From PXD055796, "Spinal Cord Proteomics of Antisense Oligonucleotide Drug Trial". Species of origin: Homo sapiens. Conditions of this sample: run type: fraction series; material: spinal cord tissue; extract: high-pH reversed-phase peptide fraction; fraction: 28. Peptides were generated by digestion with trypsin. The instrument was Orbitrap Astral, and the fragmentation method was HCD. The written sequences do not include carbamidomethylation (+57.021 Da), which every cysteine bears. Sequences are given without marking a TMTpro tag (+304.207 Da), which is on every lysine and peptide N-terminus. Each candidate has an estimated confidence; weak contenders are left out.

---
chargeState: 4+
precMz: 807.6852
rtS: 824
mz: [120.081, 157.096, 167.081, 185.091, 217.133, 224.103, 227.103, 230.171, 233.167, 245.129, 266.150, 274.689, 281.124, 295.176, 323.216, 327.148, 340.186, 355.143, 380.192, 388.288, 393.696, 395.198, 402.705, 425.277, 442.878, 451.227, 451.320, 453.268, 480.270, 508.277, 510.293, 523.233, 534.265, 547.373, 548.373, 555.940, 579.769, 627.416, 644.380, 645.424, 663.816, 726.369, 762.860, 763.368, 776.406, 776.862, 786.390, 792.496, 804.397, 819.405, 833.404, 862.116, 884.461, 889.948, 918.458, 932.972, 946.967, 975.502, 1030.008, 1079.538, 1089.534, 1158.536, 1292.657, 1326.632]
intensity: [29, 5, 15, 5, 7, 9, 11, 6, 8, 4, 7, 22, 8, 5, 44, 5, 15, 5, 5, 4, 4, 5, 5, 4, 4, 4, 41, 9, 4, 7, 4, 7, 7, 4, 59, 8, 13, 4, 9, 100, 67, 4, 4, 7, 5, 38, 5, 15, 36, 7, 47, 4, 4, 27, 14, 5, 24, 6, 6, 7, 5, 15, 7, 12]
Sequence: THTCPPCPAPELLGGPSVFLFPPK (confidence 0.99)
Modifications: only the fixed ones; Elemental formula: C137[13C]14H233N31[15N]4O38S2; Calculated mass: 3226.7168 Da; Precursor error: -1.6 ppm; Share of listed intensity explained: 83%; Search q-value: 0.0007; Order not shown by the fragments: T1-C4, P6-C7, P8-A9, P10-E11, P16-L20
Ion assignments:
* 451.320 = y1
* 548.373 = y2
* 274.689 = y2^2+
* 645.424 = y3
* 323.216 = y3^2+
* 792.496 = y4
* 804.397 = b4
* 402.705 = b4^2+
* 451.227 = b5^2+
* 1158.536 = b7
* 579.769 = b7^2+
* 1326.632 = b9
* 663.816 = b9^2+
* 776.862 = b11^2+
* 833.404 = b12^2+
* 889.948 = b13^2+
* 918.458 = b14^2+
* 946.967 = b15^2+
* 627.416 = y3-18
* 786.390 = b4-18
* 393.696 = b4-18^2+
* 1030.008 = b17-18^2+
* 1079.538 = b18-18^2+
* 776.406 = a4
* 157.096 = int PS-28
* 167.081 = int PS-18
* 185.091 = int PS
* 217.133 = int FP-28
* 227.103 = int PE
* 245.129 = int FP
* 266.150 = int PAP
* 340.186 = int PEL
* 355.143 = int CPP
* 453.268 = int PELL
* 508.277 = int PAPEL
* 510.293 = int PELLG
* 523.233 = int PPCPA
* 120.081 = imm(F)